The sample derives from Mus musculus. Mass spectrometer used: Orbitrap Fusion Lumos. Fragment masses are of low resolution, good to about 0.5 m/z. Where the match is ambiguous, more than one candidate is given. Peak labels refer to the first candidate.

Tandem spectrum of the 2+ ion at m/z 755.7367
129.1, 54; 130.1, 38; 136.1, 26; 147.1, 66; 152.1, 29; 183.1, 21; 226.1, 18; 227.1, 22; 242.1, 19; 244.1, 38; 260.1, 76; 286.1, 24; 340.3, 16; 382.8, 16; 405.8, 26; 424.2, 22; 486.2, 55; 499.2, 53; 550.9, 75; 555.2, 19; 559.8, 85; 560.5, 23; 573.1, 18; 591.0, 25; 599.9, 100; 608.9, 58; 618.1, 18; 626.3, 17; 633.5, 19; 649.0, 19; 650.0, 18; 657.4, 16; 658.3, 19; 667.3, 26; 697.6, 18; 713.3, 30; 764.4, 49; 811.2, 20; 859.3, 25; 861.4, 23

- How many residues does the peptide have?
  Peptide length = 11 residues.

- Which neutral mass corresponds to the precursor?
  Computed: 1509.459 Da. Method: (m/z − 1.00728) × 2.

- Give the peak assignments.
  147.1 y1, 260.1 y2, 486.2 y4, 286.1 b2, 129.1 y1-18, 242.1 y2-18, 555.2 y5-98, 626.3 y6-98

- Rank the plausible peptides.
  ERS[Phospho]S[Phospho]S[Phospho]AS[Phospho]PELK
Estimated confidence: 0.99

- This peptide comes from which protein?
  Serine/arginine repetitive matrix protein 2 (Srrm2, Q8BTI8), residues 1374 to 1384.

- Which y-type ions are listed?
  y1, y2 and y4.

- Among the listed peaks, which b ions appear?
  b2.